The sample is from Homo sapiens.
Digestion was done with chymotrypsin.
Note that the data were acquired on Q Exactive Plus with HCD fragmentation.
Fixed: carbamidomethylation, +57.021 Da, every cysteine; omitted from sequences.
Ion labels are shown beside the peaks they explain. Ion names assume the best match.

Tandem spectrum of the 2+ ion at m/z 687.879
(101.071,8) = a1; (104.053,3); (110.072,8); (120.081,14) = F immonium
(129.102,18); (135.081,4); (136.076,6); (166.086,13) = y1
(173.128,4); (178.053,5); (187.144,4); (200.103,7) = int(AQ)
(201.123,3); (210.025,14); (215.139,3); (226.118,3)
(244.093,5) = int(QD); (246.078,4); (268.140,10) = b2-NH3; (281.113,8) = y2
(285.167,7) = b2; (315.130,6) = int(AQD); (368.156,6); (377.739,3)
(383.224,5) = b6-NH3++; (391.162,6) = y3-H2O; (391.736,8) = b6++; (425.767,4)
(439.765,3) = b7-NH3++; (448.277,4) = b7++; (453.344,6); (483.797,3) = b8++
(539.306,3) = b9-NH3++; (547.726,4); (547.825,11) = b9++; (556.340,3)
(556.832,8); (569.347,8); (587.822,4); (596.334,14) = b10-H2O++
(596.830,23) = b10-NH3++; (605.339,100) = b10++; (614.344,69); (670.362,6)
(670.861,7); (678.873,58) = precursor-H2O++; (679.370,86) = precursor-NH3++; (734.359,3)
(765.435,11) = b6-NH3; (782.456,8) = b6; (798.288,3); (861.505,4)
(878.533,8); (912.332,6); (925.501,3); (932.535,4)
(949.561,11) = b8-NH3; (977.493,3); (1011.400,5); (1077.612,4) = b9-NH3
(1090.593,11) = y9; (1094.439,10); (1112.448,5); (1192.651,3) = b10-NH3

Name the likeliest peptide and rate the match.
QRLVREIAQDF
Confidence: very strong